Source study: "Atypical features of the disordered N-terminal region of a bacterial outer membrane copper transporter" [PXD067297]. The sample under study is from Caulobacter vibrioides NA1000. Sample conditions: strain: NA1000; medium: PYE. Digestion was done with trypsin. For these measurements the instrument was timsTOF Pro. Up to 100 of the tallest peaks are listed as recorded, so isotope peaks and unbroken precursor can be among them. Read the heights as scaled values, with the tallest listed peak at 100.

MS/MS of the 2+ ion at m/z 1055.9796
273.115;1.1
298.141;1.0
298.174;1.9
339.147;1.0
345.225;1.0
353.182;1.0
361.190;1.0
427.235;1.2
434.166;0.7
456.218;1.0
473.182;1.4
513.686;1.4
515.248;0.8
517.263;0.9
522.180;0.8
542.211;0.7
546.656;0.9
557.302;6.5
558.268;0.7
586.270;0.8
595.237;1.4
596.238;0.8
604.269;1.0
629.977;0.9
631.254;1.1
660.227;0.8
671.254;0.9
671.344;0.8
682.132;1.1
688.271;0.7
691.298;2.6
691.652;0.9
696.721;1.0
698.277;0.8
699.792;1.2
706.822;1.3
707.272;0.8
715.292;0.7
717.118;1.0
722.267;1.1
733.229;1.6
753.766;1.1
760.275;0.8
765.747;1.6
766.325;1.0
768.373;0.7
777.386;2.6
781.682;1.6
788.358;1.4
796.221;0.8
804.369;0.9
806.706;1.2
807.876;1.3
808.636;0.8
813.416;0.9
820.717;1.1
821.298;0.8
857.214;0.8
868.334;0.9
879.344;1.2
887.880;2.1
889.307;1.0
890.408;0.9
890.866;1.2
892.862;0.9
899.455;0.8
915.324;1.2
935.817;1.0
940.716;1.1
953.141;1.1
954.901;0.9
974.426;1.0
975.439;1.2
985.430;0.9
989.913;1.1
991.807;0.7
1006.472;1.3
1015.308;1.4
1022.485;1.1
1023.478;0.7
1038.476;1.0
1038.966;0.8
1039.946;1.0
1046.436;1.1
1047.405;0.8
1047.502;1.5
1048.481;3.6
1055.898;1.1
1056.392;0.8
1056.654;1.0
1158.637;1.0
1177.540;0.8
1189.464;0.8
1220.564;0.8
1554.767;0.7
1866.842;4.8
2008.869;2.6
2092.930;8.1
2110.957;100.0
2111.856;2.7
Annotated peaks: y5 557.302 | b7-H2O 586.270 | b7 604.269 | y6 671.344 | b8 691.298 | b9 788.358 | b11-H2O 974.426 | y19 1866.842 | p 2110.957
Call: MIGSGGTSPFGNNGYNPEGVR, 90%
Monoisotopic mass: 2109.9538 Da
Explained intensity: 52%
Bond coverage: 6 of 20
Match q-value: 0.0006
Source protein: VWA domain-containing protein (CCNA_02155, A0A0H3C952)
Neutral mass: 2109.945 Da